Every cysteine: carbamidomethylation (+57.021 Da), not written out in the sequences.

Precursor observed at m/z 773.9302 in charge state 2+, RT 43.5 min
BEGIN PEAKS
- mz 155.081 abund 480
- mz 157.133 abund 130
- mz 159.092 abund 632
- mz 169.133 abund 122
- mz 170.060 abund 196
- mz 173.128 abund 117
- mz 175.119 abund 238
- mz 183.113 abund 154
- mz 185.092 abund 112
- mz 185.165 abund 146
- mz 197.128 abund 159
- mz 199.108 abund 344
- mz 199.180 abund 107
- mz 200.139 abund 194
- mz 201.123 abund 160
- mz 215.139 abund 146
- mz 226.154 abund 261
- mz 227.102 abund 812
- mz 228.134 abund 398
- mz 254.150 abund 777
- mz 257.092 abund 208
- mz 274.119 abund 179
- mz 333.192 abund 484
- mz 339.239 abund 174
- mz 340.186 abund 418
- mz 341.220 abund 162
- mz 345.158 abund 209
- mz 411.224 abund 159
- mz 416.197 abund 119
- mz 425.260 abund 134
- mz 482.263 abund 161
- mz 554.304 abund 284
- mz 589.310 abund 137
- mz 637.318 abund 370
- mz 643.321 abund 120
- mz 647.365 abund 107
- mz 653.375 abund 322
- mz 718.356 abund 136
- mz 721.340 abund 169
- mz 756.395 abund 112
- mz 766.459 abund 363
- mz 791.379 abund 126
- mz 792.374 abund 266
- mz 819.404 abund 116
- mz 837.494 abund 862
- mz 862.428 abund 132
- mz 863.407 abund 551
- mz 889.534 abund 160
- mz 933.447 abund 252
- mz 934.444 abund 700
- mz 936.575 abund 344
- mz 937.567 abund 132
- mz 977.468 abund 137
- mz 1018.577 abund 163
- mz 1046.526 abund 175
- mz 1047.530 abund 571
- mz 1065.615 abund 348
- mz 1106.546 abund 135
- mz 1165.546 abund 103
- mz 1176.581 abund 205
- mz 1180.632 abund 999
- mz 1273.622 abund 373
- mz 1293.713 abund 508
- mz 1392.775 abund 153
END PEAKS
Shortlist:
  GPVIDEVALVEHLR 99%
Mods: none; Formula: C69H115N19O21; Monoisotopic mass: 1545.8515 Da; Explained intensity: 36%; Cleavages seen: 11 of 13; Neutral mass: 1545.846 Da; Order not fixed by the main ion series: G1-P2, H12-L13
Annotated peaks: 1180.632: y10, 837.494: y7, 254.150: b3, 1293.713: y11, 155.081: b2, 766.459: y6, 1065.615: y9, 936.575: y8, 653.375: y5, 554.304: y4, 226.154: a3, 175.119: y1, 482.263: b5, 1392.775: y12, 425.260: y3, 647.365: y11++
Apparently also in the isolation window: WSPELAAACEVWK (2+, m/z 773.87): 274.119: b2, 333.192: y2, 792.374: y6, 863.407: y7, 934.444: y8, 1047.530: y9, 1273.622: y11

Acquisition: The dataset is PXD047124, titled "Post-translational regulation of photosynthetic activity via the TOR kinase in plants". Origin (species): Nicotiana benthamiana. Sample conditions: material: leaf; treatment: biotin labelling; time: 2 h; extract: streptavidin enrichment of biotinylated proteins. The enzyme used for digestion was trypsin. Instrument used: Q Exactive. Fragmentation used: HCD.